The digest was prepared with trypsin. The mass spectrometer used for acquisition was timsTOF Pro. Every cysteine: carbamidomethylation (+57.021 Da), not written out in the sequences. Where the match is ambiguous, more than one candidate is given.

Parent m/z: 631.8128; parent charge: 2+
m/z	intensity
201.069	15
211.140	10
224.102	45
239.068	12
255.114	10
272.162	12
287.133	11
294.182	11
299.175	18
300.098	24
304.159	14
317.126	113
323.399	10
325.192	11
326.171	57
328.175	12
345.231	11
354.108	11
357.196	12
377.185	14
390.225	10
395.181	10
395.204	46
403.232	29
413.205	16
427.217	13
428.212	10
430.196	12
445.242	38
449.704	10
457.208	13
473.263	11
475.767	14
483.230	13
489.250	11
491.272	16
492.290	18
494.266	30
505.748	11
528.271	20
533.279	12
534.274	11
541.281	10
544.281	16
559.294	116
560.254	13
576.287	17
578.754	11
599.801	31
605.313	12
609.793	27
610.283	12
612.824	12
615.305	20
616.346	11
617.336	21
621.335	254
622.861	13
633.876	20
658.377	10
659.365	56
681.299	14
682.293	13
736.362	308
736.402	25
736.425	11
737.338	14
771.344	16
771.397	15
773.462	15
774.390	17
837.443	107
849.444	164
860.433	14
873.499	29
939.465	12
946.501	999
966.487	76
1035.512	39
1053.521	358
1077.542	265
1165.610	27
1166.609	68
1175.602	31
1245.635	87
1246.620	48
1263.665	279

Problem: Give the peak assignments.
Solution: 304.16 y2 | 403.23 y3 | 621.34 y5 | 736.36 y6 | 849.44 y7 | 946.50 y8 | 1077.54 y9 | 317.13 b3 | 287.13 y2-NH3 | 300.10 b3-NH3 | 771.34 b7-H2O | 326.17 int(PID) | 457.21 int(MPID)

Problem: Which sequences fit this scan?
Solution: ANMPIDFAVER - confident, 99%